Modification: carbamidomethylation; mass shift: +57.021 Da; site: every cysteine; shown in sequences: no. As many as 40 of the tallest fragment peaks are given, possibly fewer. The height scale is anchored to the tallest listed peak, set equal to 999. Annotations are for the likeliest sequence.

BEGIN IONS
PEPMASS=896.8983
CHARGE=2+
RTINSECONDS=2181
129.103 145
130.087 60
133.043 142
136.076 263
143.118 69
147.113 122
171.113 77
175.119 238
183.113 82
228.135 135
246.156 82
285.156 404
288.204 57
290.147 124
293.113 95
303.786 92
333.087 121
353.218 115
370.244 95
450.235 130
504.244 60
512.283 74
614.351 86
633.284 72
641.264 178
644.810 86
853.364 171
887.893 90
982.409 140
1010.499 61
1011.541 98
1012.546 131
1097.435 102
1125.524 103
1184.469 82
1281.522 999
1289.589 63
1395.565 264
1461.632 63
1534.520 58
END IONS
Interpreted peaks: y1 175.119; y2 246.156; y4 504.244; y5 633.284; y7 853.364; y8 982.409; y9 1097.435; y10 1184.469; y11 1281.522; y11++ 641.264; y12 1395.565; b2 228.135; b3 285.156; b5 512.283; parent-H2O++ 887.893; internal GL-CO 143.118; internal GL 171.113; internal YE 293.113; immonium Y 136.076
Best match: LNGLNPSDEGYEEEAR
Estimated confidence: 0.90
Elemental formula: C74H113N21O31 | Theoretical neutral mass: 1791.7911 Da | Matched intensity: 64% | Cleavages seen: 12 of 15 | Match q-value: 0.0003 | Neutral mass: 1791.782 Da

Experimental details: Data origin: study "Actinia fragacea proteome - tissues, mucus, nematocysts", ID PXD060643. Derived from Actinia fragacea. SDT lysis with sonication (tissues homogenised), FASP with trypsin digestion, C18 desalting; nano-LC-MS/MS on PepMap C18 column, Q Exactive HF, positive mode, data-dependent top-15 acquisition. The protease here was trypsin. The measurements used Q Exactive HF as the mass spectrometer and HCD for fragmentation.